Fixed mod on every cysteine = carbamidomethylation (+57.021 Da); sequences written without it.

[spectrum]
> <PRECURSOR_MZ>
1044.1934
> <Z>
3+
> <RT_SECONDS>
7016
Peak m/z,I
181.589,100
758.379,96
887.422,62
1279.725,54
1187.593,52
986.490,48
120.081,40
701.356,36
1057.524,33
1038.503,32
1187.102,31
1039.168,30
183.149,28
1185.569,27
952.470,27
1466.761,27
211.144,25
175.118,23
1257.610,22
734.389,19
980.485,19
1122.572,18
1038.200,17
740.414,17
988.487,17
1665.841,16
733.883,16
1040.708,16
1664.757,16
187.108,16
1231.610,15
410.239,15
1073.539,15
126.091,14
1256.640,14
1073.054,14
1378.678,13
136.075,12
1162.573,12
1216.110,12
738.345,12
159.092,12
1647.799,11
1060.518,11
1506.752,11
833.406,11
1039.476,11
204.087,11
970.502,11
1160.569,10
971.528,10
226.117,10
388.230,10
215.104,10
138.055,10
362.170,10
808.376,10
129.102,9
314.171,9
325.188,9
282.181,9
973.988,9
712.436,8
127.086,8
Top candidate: DVVFNYLHATAFQGTPLAQAVEGPSENVR (prob. 99%)
Intensity explained: 55%; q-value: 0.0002; Source protein: Cytochrome b-c1 complex subunit 1, mitochondrial (UQCRC1, P31930); Protein positions: 181-209; Species: Homo sapiens; Measured neutral mass: 3129.558 Da; Order not fixed by the main ion series: D1-V2, F4-Y6, L7-H8, A9-T10, G14-T15, P16-Q19, P24-E26, N27-V28
Ion assignments:
- 175.12: y1
- 388.23: y3
- 701.36: y6
- 758.38: y7
- 887.42: y8
- 986.49: y9
- 1057.52: y10
- 1466.76: y14
- 733.88: y14²⁺
- 215.10: b2
- 314.17: b3
- 738.35: b6
- 988.49: b8
- 1160.57: b10
- 1231.61: b11
- 1378.68: b12
- 1506.75: b13
- 1122.57: b21²⁺
- 1187.10: b22²⁺
- 187.11: a2
- 1038.50: precursor-NH3³⁺
- 183.15: int(PL-CO)
- 211.14: int(PL)
- 282.18: int(PLA)
- 410.24: int(PLAQ)
- 120.08: Imm-F
- 136.08: Imm-Y
- 734.39: y14²⁺+i
- 1187.59: b22²⁺+i

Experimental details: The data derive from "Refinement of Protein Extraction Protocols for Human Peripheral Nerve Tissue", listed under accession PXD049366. The sample was taken from Homo sapiens. Conditions of this sample: material: sural nerve tissue, fresh frozen; extract: 8 M urea, Bioruptor sonication. Proteins were subjected to digestion with trypsin. Spectra were acquired by HCD fragmentation; the instrument was Orbitrap Eclipse.